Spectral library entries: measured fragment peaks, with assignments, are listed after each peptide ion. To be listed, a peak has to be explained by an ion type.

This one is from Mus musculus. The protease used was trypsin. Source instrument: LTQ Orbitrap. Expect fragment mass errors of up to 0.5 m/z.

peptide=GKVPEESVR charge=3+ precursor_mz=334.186
ion at 256.16, 100 b5++ or y2-H2O
ion at 361.23, 95 y3
ion at 320.69, 94 b6++
ion at 490.32, 56 y4
ion at 408.25, 50 y7++
ion at 399.23, 41 y7-H2O++
ion at 186.10, 28 b2
ion at 358.92, 25 y6++
ion at 349.81, 23 y6-H2O++
ion at 511.35, 23 b5
ion at 472.30, 20 y8++
ion at 175.09, 17 y1
ion at 285.19, 16 b3
ion at 274.12, 14 y2
ion at 328.30, 13 p-H2O+++
ion at 382.24, 13 b4
ion at 245.60, 12 y4++
ion at 362.12, 10 y3 M+1
ion at 491.29, 8 y4 M+1
ion at 640.37, 5 b6
Certainty: 0.99

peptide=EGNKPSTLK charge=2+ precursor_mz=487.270
ion at 478.51, 100 p-H2O++
ion at 422.93, 11 y8++
ion at 545.37, 9 y5
ion at 394.18, 3 y7++
ion at 546.35, 3 y5 M+1
ion at 809.42, 1 b8-H2O
Certainty: 0.99